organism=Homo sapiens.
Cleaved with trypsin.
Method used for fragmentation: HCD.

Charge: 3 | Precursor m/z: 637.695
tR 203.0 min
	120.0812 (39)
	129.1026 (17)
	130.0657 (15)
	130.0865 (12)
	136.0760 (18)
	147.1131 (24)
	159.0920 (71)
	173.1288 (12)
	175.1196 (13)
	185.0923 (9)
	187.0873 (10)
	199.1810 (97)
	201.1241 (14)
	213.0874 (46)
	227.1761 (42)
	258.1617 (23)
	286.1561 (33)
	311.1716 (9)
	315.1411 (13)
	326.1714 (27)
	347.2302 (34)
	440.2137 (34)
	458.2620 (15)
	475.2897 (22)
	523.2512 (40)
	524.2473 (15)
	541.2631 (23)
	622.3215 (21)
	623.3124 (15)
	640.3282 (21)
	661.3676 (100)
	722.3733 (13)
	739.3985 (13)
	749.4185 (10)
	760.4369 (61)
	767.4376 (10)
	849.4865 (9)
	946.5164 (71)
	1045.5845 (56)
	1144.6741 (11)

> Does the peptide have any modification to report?
No modification to report.

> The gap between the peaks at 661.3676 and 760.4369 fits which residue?
Gap of 99.0693 observed, consistent with residue mass 99.0684 for valine (V).

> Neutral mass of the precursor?
Take the m/z, subtract 1.00728, multiply what remains by 3, and you get 1910.063 Da.

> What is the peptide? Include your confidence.
ILPDLNTVVWVWQSLK (99%)

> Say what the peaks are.
* 147.1131 = y1+
* 347.2302 = y3+
* 475.2897 = y4+
* 661.3676 = y5+
* 760.4369 = y6+
* 946.5164 = y7+
* 1045.5845 = y8+
* 227.1761 = b2+
* 767.4376 = b7+
* 129.1026 = y1-H2O+
* 130.0865 = y1-NH3+
* 458.2620 = y4-NH3+
* 749.4185 = b7-H2O+
* 199.1810 = a2+
* 173.1288 = internal TV-CO
* 185.0923 = internal PD-CO
* 201.1241 = internal TV
* 213.0874 = internal PD
* 258.1617 = internal VW-CO
* 286.1561 = internal VW
* 326.1714 = internal LPD
* 440.2137 = internal PDLN
* 541.2631 = internal PDLNT
* 640.3282 = internal PDLNTV
* 159.0920 = imm(W)

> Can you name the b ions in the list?
b2 and b7.

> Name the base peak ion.
The signal at m/z 661.3676 is annotated y5+: the last 5 residues (WQSLK), charge 1+.

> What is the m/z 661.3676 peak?
Peak m/z 661.3676 -> y5+: the last 5 residues (WQSLK), charge 1+.